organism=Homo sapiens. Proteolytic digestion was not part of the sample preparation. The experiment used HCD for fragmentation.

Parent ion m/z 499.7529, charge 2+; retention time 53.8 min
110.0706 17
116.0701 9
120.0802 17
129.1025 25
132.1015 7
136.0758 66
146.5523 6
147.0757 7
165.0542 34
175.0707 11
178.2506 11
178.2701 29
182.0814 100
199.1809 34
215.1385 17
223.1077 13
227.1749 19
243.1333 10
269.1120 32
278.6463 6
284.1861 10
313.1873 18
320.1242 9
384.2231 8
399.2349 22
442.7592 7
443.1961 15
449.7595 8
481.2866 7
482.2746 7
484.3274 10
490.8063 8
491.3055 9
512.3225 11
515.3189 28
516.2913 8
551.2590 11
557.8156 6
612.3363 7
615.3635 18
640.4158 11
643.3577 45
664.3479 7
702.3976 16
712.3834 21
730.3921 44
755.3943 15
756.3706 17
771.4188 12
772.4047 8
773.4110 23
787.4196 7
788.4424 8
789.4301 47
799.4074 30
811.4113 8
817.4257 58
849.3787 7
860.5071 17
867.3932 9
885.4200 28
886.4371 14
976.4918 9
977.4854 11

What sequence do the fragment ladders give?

The precursor at m/z 499.7529, charge 2+, has a neutral mass of 997.491 Da.

y series, C-terminal end first, starting from the mass of water plus a proton (19.018):
y1 182.0814: +163.0636 = Y
y2 269.1120: +87.0306 = S
y? 756.3706: +487.2586 = an unread stretch
y? 885.4200: +129.0494 = E
Subtract the last y ion from the whole peptide (MH+): 113.08 = L/I

b ions in order from the N-terminus, measured from a proton (1.007):
b2 243.1333: +242.1260 = a gap (could be E + L/I, or K + N, in either order)
b3 399.2349: +156.1016 = R
b4 512.3225: +113.0876 = L/I
b5 643.3577: +131.0352 = M
b6 730.3921: +87.0344 = S
b7 817.4257: +87.0336 = S
Interval from the last b ion to the full peptide (MH+ less H2O): 163.06 = Y

The peptide that matches is IERIMSSY, with a calculated mass of 997.490 Da. These steps cannot tell L from I.

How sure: almost certain, 99%
Interpreted peaks:
182.0814,y1+
269.1120,y2+
756.3706,y6+
885.4200,y7+
243.1333,b2+
399.2349,b3+
512.3225,b4+
643.3577,b5+
730.3921,b6+
817.4257,b7+
867.3932,y7-H2O+
712.3834,b6-H2O+
799.4074,b7-H2O+
215.1385,a2+
484.3274,a4+
615.3635,a5+
702.3976,a6+
789.4301,a7+
147.0757,internal SS-CO
175.0707,internal SS
136.0758,immonium Y